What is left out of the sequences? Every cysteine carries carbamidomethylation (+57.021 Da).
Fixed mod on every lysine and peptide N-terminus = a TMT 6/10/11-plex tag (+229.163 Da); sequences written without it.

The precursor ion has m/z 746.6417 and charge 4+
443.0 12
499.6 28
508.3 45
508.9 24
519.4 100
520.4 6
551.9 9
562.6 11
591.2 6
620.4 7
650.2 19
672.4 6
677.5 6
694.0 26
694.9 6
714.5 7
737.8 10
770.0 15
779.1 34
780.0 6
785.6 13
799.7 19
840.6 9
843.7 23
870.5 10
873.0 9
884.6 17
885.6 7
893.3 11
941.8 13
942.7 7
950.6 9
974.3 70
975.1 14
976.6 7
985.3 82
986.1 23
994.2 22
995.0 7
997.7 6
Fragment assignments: y8²⁺ 508.3, y9²⁺ 551.9, y3 562.6, y10²⁺ 620.4, b4 672.4, y4 677.5, y11²⁺ 694.0, y13²⁺ 779.1, b5 785.6, b13²⁺ 799.7, y14²⁺ 843.7, b14²⁺ 873.0, b6 884.6, b6 M+1 885.6, y15²⁺ 893.3, b15²⁺ or y16-H2O²⁺ 941.8, y16²⁺ 950.6, b16²⁺ 985.3, y17²⁺ 994.2, b7 997.7
Proposed peptides: {"TDLLIVLSDVEGLFDSPPGSDDAK + a sodium ion in place of a proton (+21.982 Da) (site open)": "90%"}
Measured neutral mass: 2982.538 Da

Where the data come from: Species of origin: Homo sapiens. Digestion was done with trypsin. Instrument = Orbitrap Fusion Lumos; fragmentation = CID. Fragment tolerance: 0.5 m/z.